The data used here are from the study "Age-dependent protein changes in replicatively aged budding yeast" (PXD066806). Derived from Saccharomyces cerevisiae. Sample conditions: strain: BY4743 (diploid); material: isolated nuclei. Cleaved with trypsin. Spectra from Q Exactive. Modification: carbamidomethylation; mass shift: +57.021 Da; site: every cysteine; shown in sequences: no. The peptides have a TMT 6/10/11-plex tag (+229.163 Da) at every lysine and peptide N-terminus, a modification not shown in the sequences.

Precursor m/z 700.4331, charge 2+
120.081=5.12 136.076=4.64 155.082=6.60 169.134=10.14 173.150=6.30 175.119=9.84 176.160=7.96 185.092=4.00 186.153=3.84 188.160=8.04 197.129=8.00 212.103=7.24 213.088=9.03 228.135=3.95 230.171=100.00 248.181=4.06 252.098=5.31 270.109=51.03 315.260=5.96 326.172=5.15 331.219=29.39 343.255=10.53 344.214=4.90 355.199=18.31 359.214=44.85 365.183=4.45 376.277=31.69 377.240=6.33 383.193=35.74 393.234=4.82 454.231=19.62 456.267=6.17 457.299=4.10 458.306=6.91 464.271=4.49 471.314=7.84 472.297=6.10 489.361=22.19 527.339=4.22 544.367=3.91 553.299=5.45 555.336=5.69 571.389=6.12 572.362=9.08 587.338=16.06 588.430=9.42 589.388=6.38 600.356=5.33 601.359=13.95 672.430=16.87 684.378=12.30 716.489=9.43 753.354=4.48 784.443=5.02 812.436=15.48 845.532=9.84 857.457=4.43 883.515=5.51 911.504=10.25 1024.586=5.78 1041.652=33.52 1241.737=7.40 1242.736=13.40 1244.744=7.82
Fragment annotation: 376.277 is y1 +K, 489.361 is y2 +L, 588.430 is y3 +V, 716.489 is y4 +Q, 845.532 is y5 +E, 1041.652 is y7 +PV, 359.214 is b1 +E, 456.267 is b2 +P, 555.336 is b3 +V, 684.378 is b4 +E, 812.436 is b5 +Q, 911.504 is b6 +V, 1024.586 is b7 +L, 331.219 is a1, 527.339 is a3, 784.443 is a5, 883.515 is a6, 326.172 is int(PVE), 454.231 is int(PVEQ), 553.299 is int(PVEQV), 230.171 is tag ion
Best hit: EPVEQVLK (prob. 0.99)
Mods: only the fixed ones | Chemical formula: C58[13C]8H112N12[15N]2O18 | Error: +2.0 ppm | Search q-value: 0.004